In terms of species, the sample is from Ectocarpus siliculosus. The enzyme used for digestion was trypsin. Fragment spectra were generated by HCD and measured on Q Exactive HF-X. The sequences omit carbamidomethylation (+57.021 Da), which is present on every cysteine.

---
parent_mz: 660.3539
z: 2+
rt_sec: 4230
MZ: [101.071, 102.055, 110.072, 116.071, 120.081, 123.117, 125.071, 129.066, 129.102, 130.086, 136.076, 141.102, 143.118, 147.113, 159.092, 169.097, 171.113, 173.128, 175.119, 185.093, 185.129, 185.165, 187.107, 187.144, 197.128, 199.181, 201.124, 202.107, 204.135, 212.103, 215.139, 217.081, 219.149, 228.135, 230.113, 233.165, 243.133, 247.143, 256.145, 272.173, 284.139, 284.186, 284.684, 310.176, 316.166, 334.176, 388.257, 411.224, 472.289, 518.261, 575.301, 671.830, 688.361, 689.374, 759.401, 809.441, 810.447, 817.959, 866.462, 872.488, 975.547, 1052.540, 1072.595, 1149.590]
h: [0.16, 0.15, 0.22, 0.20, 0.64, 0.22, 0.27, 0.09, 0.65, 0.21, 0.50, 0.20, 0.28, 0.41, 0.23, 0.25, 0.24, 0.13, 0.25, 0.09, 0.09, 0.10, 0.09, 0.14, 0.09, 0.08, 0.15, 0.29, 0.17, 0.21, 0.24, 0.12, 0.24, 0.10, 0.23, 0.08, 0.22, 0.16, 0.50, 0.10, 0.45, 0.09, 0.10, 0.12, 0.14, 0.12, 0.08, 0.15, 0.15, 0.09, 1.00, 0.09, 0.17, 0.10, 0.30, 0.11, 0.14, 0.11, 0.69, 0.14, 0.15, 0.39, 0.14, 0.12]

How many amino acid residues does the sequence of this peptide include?
A total of 12 residues.

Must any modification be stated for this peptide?
No.

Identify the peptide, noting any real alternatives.
VAPWGGDILTYK
Match probability: 99%

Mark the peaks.
- 147.11: y(1)
- 310.18: y(2)
- 411.22: y(3)
- 809.44: y(7)
- 866.46: y(8)
- 1052.54: y(9)
- 1149.59: y(10)
- 575.30: y(10)(2+)
- 171.11: b(2)
- 129.10: y(1)-18
- 130.09: y(1)-17
- 518.26: y(9)-17(2+)
- 143.12: a(2)
- 136.08: immonium Y
- 159.09: immonium W

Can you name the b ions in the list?
b2.